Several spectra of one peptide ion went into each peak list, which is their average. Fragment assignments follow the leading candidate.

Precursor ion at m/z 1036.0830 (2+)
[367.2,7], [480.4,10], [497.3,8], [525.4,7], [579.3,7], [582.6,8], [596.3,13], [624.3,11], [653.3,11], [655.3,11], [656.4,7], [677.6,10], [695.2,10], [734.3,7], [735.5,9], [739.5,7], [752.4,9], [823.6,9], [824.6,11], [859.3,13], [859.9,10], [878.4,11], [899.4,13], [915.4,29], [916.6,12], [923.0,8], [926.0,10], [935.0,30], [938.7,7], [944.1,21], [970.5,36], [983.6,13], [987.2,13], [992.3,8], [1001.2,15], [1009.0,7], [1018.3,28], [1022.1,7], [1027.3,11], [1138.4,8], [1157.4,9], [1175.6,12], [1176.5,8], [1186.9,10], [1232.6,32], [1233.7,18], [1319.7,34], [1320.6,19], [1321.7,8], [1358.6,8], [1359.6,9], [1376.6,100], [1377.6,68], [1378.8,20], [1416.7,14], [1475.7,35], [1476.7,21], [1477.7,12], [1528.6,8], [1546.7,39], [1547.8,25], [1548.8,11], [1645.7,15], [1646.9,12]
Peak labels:
624.3 → y5
915.4 → y7 +YQ
1175.6 → y9 +FI
1232.6 → y10 +G
1376.6 → y12 +GS
1475.7 → y13 +V
1546.7 → y14 +A
1645.7 → y15 +V
823.6 → y15++
944.1 → y18++ +GLA
525.4 → b6
596.3 → b7 +A
1548.8 → b16
1358.6 → y12-H2O
1359.6 → y12-NH3
935.0 → y18-H2O++
579.3 → b7-NH3
878.4 → b11-H2O
497.3 → a6
752.4 → y6 or b9
1319.7 → y11 or b14
1027.3 → parent-H2O++
916.6 → y7 M+1
1176.5 → y9 M+1
1233.7 → y10 M+1
1377.6 → y12 M+1
1476.7 → y13 M+1
1547.8 → y14 M+1
Ranked matches: {"AIGLAVAVGSGFIYQTTFKK": 0.99}
Chemical formula: C98H155N23O26 | Calculated mass: 2070.1514 Da | Share of listed intensity explained: 60% | Protein: Probable ketol-acid reductoisomerase, mitochondrial (ilv5, P78827) | Position in protein: 238-257 | Protein's organism: Schizosaccharomyces pombe | Order not shown by the fragments: A1-I2, G3-A5, G9-S10, F12-I13, Y14-Q15, T17-K20

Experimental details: The sample is from Schizosaccharomyces pombe. Peptide fragmentation: CID. Fragment m/z values are accurate only to about 0.5.